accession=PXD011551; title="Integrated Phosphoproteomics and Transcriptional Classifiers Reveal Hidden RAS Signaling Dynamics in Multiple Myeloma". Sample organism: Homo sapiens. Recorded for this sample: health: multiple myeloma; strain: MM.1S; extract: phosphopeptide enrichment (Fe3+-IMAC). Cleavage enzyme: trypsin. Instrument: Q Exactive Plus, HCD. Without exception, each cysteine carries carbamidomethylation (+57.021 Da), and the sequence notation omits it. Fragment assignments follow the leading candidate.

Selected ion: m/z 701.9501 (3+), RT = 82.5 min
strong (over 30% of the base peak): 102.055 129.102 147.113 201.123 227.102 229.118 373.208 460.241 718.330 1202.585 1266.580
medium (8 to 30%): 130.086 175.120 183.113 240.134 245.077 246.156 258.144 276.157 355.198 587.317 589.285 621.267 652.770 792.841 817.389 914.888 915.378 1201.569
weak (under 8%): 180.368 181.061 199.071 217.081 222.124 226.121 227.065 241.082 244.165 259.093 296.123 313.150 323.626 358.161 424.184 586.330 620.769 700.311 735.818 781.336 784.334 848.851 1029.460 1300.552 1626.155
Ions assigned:
Imm-E	102.055
y1-H2O+	129.102
y1-NH3+	130.086
y1+	147.113
int. ES-H2O	199.071
a2+	201.123
int. ES	217.081
int. DE-H2O	227.065
int. PE	227.102
b2+	229.118
int. EE-H2O	241.082
int. DE	245.077
y2-H2O+	258.144
int. EE	259.093
y2+	276.157
y3-H2O+	355.198
b3+	358.161
y3+	373.208
y4+	460.241
y5+	589.285
y6-H2O+	700.311
y6+	718.330
y7+	817.389
Ranked matches:
- IDENS[Phospho]DKEM[Oxidation]EVEESPEK, 99%
Elemental formula: C81H131N20O41PS | Matched intensity: 60% | Bonds covered: 9 of 16 | Taxon: Homo sapiens | Order not shown by the fragments: I1-D2, N4-E10